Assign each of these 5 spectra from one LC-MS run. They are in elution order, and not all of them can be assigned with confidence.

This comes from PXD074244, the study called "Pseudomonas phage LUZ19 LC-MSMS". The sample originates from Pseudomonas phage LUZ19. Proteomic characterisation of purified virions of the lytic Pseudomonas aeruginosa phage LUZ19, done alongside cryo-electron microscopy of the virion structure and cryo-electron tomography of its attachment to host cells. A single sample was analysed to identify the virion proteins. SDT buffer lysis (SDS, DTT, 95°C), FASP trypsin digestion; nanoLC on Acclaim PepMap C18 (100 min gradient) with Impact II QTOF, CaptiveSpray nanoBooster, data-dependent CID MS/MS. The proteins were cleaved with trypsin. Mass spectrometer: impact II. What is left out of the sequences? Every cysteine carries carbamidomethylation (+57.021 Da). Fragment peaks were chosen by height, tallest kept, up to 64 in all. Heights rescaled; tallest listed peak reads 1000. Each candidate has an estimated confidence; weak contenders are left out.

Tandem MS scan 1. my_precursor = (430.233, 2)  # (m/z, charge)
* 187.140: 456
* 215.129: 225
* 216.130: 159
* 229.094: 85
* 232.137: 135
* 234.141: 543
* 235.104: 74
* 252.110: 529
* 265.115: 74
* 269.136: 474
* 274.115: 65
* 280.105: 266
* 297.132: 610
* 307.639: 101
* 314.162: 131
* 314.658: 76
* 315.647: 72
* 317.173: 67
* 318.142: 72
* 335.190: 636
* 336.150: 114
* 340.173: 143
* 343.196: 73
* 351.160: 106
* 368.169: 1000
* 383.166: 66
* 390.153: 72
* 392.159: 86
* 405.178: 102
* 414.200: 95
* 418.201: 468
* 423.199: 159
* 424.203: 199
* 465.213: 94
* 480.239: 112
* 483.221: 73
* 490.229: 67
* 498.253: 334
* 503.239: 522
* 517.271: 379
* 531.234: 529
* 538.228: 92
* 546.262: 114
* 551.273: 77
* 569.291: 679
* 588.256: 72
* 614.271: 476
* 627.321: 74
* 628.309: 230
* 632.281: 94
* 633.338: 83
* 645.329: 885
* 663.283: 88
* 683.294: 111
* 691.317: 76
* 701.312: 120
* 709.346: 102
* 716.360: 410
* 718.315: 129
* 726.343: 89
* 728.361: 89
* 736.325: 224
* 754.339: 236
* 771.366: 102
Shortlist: {"TIQVGEGR": "leaning"}
Measured neutral mass: 858.451 Da
Peak labels:
y2	232.137
y6-18(2+)	314.162
y6-17(2+)	314.658
b3	343.196
y4	418.201
y5	517.271
y6-18	627.321
y6	645.329

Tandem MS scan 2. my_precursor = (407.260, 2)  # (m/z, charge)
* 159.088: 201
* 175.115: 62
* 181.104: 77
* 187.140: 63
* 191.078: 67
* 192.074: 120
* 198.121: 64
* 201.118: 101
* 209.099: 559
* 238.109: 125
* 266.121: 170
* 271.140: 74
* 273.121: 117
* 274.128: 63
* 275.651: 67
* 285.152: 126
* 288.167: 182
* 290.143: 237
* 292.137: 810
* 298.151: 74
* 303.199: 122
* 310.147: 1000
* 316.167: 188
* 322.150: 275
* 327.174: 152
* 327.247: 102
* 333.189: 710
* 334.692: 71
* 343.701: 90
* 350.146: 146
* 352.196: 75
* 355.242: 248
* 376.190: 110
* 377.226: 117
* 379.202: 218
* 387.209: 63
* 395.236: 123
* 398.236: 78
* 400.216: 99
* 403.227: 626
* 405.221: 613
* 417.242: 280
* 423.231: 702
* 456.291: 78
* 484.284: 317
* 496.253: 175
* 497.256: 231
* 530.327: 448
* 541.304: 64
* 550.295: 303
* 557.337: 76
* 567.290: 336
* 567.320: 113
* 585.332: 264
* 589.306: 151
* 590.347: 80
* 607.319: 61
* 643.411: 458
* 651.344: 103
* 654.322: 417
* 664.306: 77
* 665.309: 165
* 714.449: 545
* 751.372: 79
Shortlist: {"VAILNGVK": "fairly confident"}
Molecular formula: C37H68N10O10
Share of listed intensity explained: 14%
Source protein: Major capsid protein (gp32, A9J7B7)
Measured neutral mass: 812.505 Da
Peak labels:
y3	303.199
y4-17	400.216
y4	417.242
y5	530.327
y6	643.411
y7	714.449

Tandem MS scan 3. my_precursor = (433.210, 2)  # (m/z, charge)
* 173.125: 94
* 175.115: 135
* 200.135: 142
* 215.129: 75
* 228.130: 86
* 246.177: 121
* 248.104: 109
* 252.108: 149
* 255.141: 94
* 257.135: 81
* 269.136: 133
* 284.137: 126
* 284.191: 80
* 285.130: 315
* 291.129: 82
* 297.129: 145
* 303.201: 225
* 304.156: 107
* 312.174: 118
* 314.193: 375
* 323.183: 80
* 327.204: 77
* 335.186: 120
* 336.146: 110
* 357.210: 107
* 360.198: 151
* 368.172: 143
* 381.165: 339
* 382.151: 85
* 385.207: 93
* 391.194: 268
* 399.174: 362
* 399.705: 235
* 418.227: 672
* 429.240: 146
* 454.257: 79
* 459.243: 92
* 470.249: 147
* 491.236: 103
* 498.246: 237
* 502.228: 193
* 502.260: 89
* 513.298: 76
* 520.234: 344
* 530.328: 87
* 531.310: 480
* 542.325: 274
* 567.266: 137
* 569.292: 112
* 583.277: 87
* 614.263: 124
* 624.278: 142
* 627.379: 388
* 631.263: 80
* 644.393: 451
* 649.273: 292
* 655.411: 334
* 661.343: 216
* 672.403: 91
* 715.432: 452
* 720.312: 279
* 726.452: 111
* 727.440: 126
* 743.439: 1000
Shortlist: no reliable match
Measured neutral mass: 864.405 Da

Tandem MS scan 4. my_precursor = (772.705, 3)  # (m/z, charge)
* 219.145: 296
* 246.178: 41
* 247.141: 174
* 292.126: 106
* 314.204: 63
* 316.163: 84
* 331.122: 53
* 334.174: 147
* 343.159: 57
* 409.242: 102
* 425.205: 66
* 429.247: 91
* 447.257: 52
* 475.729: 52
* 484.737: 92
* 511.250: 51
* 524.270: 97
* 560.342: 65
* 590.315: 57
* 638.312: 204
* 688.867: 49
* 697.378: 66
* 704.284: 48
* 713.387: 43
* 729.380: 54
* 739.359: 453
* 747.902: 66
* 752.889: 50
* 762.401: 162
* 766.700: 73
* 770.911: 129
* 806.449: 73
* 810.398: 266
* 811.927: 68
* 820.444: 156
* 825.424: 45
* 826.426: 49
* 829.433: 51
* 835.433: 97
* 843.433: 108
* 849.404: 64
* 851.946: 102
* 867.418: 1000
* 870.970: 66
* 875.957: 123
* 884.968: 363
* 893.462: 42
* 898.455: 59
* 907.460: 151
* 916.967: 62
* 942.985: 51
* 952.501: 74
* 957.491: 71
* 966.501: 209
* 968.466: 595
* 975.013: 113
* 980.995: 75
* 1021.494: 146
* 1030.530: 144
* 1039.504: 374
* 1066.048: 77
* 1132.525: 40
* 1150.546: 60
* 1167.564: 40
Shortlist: unidentified
Measured neutral mass: 2315.093 Da

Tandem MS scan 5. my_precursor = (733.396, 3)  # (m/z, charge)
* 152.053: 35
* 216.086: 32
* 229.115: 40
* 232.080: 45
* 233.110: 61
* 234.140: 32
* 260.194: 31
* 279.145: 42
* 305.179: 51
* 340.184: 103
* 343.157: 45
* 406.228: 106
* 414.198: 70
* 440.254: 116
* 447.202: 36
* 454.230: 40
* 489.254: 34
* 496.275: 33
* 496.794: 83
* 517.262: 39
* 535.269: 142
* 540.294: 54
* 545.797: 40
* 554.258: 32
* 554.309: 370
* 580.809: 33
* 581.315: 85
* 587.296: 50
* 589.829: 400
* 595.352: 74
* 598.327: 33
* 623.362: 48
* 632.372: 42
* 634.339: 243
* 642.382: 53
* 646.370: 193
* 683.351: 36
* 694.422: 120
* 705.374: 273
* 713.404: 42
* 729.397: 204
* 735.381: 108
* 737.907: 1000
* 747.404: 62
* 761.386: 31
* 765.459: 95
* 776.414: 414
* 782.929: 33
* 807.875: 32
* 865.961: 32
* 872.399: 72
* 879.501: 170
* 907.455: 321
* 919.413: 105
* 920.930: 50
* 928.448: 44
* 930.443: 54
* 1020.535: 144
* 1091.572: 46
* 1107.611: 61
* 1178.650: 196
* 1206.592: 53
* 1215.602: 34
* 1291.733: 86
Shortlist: unidentified
Measured neutral mass: 2197.166 Da